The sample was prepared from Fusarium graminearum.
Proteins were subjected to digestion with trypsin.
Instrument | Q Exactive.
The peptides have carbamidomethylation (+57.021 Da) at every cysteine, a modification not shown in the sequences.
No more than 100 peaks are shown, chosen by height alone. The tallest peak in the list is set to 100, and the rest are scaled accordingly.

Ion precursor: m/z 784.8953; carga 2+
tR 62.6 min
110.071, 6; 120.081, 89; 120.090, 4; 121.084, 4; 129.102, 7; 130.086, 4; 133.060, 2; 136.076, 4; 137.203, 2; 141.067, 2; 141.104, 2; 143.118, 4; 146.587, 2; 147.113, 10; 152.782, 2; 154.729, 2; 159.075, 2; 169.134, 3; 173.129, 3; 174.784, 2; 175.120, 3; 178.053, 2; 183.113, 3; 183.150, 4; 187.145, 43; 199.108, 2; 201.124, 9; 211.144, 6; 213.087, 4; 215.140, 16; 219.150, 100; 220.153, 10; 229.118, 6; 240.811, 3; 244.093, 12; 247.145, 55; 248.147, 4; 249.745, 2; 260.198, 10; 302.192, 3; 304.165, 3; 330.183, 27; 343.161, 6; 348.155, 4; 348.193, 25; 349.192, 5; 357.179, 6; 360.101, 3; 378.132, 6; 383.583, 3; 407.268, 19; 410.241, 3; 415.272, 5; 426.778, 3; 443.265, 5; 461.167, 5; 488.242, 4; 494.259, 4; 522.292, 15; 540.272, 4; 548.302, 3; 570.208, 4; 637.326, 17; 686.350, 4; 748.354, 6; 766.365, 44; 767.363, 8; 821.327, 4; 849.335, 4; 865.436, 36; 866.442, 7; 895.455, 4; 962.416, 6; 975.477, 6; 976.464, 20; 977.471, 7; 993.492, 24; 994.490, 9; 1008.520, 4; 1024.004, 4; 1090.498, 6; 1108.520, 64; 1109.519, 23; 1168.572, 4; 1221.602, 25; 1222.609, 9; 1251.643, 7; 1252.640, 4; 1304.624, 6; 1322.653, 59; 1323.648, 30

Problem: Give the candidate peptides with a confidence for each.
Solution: {"FVTLDQVEDDFLK": "99%"}

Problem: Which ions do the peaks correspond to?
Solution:
219.150 → a2
120.081 → immonium F
1108.520 → y9
1322.653 → y11
247.145 → b2
766.365 → y6
187.145 → internal TL-CO
865.436 → y7
1323.648 → y11 isotope
330.183 → b3-H2O
1221.602 → y10
348.193 → b3
993.492 → y8
1109.519 → y9 isotope
976.464 → y8-NH3
407.268 → y3
637.326 → y5
215.140 → internal TL
522.292 → y4
244.093 → internal DQ
260.198 → y2
220.153 → a2 isotope
147.113 → y1
1222.609 → y10 isotope
201.124 → internal VT
994.490 → y8 isotope
767.363 → y6 isotope
977.471 → y8-NH3 isotope
129.102 → y1-H2O
866.442 → y7 isotope
229.118 → internal LD
975.477 → y8-H2O
343.161 → internal DQV
357.179 → internal LDQ
1090.498 → y9-H2O
748.354 → y6-H2O
378.132 → internal DDF
443.265 → b4-H2O
248.147 → b2 isotope
130.086 → y1-NH3
488.242 → y8-H2O^2
121.084 → immonium F isotope
686.350 → b6-H2O
183.113 → internal VT-H2O
173.129 → internal VT-CO

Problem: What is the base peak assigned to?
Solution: m/z 219.150 is a2: the first 2 residues (FV), charge 1+, minus CO.

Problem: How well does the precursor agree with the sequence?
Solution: The error is -0.6 ppm relative to the theoretical m/z of 784.8958.

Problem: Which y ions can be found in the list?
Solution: y1, y2, y3, y4, y5, y6, y7, y8, y9, y10 and y11.

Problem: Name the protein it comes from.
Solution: LCCL domain-containing protein (FUG_LOCUS257648, A0A2H3FW75, Gibberella zeae), residues 111 to 123.